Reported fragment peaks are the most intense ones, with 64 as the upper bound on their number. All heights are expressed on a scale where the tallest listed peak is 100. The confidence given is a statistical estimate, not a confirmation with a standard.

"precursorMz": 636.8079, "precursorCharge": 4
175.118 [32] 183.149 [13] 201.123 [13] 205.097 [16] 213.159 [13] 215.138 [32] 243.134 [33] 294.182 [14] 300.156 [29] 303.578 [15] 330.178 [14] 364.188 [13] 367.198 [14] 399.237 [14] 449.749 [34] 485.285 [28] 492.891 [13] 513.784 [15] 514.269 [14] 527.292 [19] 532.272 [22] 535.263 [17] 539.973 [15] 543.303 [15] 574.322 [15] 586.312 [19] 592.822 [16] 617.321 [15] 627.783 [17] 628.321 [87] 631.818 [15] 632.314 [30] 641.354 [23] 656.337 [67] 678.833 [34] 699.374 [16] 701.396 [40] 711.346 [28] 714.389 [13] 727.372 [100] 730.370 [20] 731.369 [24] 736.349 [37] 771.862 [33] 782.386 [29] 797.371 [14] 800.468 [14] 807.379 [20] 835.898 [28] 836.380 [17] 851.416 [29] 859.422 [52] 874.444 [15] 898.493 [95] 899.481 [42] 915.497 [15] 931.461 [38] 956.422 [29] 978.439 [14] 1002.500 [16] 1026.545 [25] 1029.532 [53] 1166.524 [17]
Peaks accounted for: 898.49 = y7; 449.75 = y7++; 1026.55 = y9; 513.78 = y9++; 592.82 = y11++; 678.83 = y13++; 736.35 = y14++; 771.86 = y15++; 807.38 = y16++; 835.90 = y17++; 399.24 = b3; 527.29 = b4; 656.34 = b5; 727.37 = b6; 364.19 = b6++; 874.44 = b7; 931.46 = b8; 1002.50 = b9; 699.37 = a6; 632.31 = parent-H2O++++
Peptide call: RLEQEAFGAADGDGTGAPSWRPQK [very strong, 99%]
PTMs: none | Monoisotopic mass: 2543.2153 Da | Bond coverage: 12 of 23 | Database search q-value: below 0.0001 | From protein: Ras-interacting protein 1 (RASIP1, E1BDB1) | Position in protein: 362-385 | Species: Bos taurus | Precursor neutral mass: 2543.202 Da | Order not shown by the fragments: R1-E3, G12-D13, G14-T15, G16-A17, P18-K24

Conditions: Sample source (organism): Bos taurus. The digestion used trypsin. The mass spectrometer used for acquisition was Q Exactive HF.